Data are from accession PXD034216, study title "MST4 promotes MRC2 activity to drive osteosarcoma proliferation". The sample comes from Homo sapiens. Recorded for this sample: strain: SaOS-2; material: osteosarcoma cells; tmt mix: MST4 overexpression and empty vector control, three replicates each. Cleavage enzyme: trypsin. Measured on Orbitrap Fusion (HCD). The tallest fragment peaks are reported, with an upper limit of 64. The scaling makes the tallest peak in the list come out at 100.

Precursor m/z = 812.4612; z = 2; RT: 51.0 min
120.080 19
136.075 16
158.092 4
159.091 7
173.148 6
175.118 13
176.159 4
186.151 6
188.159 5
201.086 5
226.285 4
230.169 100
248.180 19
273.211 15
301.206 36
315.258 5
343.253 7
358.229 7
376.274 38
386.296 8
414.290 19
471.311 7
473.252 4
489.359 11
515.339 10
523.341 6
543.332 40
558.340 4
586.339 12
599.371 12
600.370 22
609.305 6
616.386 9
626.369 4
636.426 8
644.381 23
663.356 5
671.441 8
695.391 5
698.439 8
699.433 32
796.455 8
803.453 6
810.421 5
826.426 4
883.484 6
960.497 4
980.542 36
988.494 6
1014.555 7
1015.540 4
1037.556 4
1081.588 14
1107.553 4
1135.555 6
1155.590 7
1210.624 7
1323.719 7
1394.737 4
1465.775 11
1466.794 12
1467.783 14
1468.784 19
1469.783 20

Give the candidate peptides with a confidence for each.
[TMT6plex]-ALETPSC[Carbamidomethyl]FLK[TMT6plex] (0.99)

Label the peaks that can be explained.
- imm F, 120.080
- tag ion, 230.169
- a1+, 273.211
- b1+, 301.206
- y1+, 376.274
- a2+, 386.296
- b2+, 414.290
- y2+, 489.359
- a3+, 515.339
- b3+, 543.332
- a4+, 616.386
- b4-H2O+, 626.369
- y3+, 636.426
- b4+, 644.381
- y4+, 796.455
- precursor-H2O++, 803.453
- y5+, 883.484
- a7+, 960.497
- y6+, 980.542
- b7+, 988.494
- y7+, 1081.588
- b8+, 1135.555
- y8+, 1210.624
- y9+, 1323.719

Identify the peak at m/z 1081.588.
m/z 1081.588, ion y7+, the last 7 residues (TPSCFLK), charge 1+.

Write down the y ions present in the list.
y1, y2, y3, y4, y5, y6, y7, y8 and y9.